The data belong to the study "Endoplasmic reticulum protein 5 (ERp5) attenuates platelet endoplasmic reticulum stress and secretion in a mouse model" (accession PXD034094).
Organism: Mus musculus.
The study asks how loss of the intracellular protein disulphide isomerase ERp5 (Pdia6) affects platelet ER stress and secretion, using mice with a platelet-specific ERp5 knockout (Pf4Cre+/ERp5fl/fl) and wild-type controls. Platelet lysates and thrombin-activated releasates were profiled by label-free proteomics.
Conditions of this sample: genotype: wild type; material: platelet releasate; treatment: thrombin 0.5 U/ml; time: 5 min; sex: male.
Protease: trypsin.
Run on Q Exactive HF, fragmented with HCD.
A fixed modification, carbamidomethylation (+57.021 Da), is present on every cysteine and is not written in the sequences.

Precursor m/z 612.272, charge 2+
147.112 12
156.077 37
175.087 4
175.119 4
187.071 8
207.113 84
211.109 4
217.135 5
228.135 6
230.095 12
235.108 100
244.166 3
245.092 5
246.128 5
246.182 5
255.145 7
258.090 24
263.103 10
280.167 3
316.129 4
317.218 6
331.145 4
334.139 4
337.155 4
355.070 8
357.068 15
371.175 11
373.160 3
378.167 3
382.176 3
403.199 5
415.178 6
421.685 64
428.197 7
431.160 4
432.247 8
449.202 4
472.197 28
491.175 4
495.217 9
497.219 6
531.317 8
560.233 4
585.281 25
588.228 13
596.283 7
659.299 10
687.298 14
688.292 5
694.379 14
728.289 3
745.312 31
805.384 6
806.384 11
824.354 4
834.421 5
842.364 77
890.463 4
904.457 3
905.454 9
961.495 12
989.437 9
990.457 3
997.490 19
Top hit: AYFPCIGCVH (confidence 99%)
Modified residues: only the fixed ones
Molecular formula: C55H78N14O14S2
Matched intensity: 68%
Bonds covered: 8 of 9
Taxon: Mus musculus
Peptide ends: one end was not made by the enzyme
Stretches of unproven order: A1-Y2
Peak annotations: 156.077 y1, 207.113 a2, 230.095 int. PC-CO, 235.108 b2, 255.145 y2, 258.090 int. PC, 331.145 int. CIG, 371.175 int. PCI, 373.160 y6 2+, 382.176 b3, 415.178 y3, 421.685 y7 2+, 428.197 int. PCIG, 472.197 y4, 491.175 int. CIGC, 495.217 y8 2+, 585.281 y5, 588.228 int. PCIGC, 687.298 int. PCIGCV, 745.312 y6, 842.364 y7, 989.437 y8